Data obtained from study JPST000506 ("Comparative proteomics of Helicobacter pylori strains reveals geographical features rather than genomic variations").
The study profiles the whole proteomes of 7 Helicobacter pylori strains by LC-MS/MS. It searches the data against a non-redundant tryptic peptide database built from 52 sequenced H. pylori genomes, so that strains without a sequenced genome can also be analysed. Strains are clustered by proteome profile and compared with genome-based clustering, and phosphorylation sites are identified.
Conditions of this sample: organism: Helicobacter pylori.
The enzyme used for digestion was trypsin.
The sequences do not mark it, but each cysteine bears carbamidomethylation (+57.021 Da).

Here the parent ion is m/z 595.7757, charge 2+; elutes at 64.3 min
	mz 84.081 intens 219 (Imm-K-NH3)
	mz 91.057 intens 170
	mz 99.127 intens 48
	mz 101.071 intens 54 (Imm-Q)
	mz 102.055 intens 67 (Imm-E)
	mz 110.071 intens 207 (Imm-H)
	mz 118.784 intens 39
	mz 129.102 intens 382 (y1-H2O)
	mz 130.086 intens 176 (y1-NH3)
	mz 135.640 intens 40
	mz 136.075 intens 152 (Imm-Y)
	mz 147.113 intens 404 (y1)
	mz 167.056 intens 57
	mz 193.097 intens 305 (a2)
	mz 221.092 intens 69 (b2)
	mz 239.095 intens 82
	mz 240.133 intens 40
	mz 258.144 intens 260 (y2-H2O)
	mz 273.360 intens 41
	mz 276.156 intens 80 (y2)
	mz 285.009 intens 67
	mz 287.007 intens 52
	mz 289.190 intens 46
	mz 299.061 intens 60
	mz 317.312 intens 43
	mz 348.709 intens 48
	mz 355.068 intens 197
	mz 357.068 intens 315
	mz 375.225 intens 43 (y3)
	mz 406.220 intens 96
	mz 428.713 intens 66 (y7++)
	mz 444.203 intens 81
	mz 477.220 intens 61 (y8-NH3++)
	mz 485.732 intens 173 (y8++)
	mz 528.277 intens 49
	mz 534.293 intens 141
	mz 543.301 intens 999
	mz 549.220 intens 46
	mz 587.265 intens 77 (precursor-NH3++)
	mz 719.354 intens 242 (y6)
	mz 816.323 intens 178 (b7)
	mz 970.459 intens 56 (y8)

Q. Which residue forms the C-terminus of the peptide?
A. K = lysine.

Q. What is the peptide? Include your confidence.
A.
1. GYNHSQEVEK [0.99]

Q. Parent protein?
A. NAD(P)H-dependent oxidoreductase (F7218_07480, A0A5M8VN75, Helicobacter pylori), residues 47 to 56; the same sequence is also encoded elsewhere (other genes: 11).

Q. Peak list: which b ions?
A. b2 and b7.